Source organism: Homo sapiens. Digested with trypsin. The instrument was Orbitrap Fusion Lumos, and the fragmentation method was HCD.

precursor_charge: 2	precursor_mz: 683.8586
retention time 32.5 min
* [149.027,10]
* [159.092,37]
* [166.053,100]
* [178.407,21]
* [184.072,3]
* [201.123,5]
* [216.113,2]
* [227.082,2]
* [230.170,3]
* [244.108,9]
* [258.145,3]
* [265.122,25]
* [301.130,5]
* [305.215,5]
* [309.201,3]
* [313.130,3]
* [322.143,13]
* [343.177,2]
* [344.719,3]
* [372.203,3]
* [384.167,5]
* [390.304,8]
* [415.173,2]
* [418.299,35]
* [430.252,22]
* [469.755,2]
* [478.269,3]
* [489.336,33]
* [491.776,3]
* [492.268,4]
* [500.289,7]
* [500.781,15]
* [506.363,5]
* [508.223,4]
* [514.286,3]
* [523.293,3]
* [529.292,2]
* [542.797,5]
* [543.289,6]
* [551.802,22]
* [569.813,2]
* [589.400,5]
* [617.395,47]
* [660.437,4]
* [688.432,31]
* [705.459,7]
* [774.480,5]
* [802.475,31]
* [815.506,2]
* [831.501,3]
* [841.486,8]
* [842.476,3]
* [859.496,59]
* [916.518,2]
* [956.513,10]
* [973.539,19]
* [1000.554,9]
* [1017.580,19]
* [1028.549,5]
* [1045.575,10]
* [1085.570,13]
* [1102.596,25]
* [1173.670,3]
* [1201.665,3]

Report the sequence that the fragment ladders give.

The precursor has m/z 683.8586 and charge 2+, which gives a neutral mass of 1365.703 Da.

y series read C-terminus first; origin at water plus a proton (19.018):
y1 166.053: +147.035 = M(+15.99)
y2 265.122: +99.069 = V
y3 322.143: +57.021 = G
y4 508.223: +186.080 = W
Remaining mass between the last y ion and MH+: 858.49 = a gap that this step does not resolve

Reading the b ions from the N-terminus, with a proton (1.007) as the start:
b1 418.299: +417.292 = L/I with the terminal +304.21
b2 489.336: +71.037 = A
b3 617.395: +128.059 = Q
b4 688.432: +71.037 = A
b5 802.475: +114.043 = N
b6 859.496: +57.021 = G
b7 1045.575: +186.079 = W
b8 1102.596: +57.021 = G
b9 1201.665: +99.069 = V
From the last b ion to the whole peptide (MH+ - H2O): 147.03 = M(+15.99)

The matched peptide is [+304.2071]-LAQANGWGVM[+15.9949], calculated mass 1365.704 Da. Telling L from I takes more than these masses.

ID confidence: 99%
Peaks accounted for:
Imm-W	159.092
y1	166.053
y2-CH4SO	201.123
int. GW-CO	216.113
int. GW	244.108
y3-CH4SO	258.145
y2	265.122
int. GWG	301.130
tag ion	305.215
y3	322.143
int. WGV	343.177
a1	390.304
int. NGWG	415.173
b1	418.299
b2	489.336
y4	508.223
a3	589.400
b3	617.395
a4	660.437
b4	688.432
a5	774.480
b5	802.475
a6	831.501
b6-H2O	841.486
b6-NH3	842.476
b6	859.496
a7	1017.580
b7-NH3	1028.549
b7	1045.575
b8-NH3	1085.570
b8	1102.596
a9	1173.670
b9	1201.665